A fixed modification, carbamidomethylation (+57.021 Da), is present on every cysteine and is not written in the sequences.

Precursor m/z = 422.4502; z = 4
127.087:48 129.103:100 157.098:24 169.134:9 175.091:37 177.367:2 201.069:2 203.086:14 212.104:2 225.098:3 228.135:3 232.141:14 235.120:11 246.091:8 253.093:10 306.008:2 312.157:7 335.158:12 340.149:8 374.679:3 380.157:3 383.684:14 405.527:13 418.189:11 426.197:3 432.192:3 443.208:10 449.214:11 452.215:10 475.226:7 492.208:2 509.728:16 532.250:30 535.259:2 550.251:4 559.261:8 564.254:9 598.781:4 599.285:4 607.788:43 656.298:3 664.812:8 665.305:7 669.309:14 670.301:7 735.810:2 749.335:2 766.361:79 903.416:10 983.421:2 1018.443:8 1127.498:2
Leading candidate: GVAMNPVDHPHGGGEGR, 0.99
Molecular formula: C69H107N25O23S; Error: +1.5 ppm; Share of listed intensity explained: 83%; Bonds covered: 12 of 16; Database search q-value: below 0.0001; Taxon: Brucella abortus; Measured neutral mass: 1685.772 Da
Peak identities: y2 = 232.141, y5 = 475.226, y6 = 532.250, y7 = 669.309, y7^2+ = 335.158, y8 = 766.361, y8^2+ = 383.684, y9 = 903.416, y9^2+ = 452.215, y10 = 1018.443, y10^2+ = 509.728, y11^2+ = 559.261, y12^2+ = 607.788, y12^3+ = 405.527, y13^2+ = 664.812, b2 = 157.098, b3 = 228.135, y8-NH3 = 749.335, y8-H2O^2+ = 374.679, y9-H2O^2+ = 443.208, y11-H2O^2+ = 550.251, y12-H2O^2+ = 598.781, y13-NH3^2+ = 656.298, a2 = 129.103, parent-NH3^4+ = 418.189, AM-CO internal = 175.091, AM internal = 203.086, NP internal = 212.104, DH-CO internal = 225.098, HP internal = 235.120, MN internal = 246.091, DH internal = 253.093, PVD internal = 312.157, NPVD internal = 426.197, PVDH internal = 449.214, y12-H2O^2+ M+1 = 599.285

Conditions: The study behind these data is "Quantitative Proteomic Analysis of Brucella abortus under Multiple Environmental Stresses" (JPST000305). Species of origin: Brucella abortus. The sample: strain: 104-M; material: cells. The protease here was trypsin. Instrument = Q Exactive.